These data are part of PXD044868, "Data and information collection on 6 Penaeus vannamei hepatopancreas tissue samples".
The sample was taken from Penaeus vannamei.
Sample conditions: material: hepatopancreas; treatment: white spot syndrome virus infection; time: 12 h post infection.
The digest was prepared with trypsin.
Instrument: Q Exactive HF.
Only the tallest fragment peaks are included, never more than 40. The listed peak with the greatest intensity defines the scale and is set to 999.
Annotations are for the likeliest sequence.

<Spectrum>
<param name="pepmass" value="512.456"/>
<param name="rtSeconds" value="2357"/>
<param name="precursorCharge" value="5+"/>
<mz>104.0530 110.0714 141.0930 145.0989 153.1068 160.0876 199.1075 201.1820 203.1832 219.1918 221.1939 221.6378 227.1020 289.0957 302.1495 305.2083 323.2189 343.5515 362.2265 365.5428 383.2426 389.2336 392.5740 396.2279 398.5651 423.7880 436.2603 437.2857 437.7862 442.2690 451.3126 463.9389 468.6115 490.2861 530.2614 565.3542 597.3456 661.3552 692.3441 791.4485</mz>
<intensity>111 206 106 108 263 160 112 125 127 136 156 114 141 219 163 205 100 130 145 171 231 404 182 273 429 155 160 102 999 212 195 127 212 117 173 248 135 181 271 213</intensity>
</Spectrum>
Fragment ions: 451.3126 y1; 565.3542 y3; 791.4485 y5; 396.2279 y5²⁺; 362.2265 b1; 490.2861 b2; 692.3441 b4; 104.0530 immonium M; 305.2083 whole tag
Possible identities:
- [+304.2054]-GQSDIEDSMIC[+57.0215]AGVPEGGK[+304.2054] (more likely than not, 80%)
Observed mass: 2557.244 Da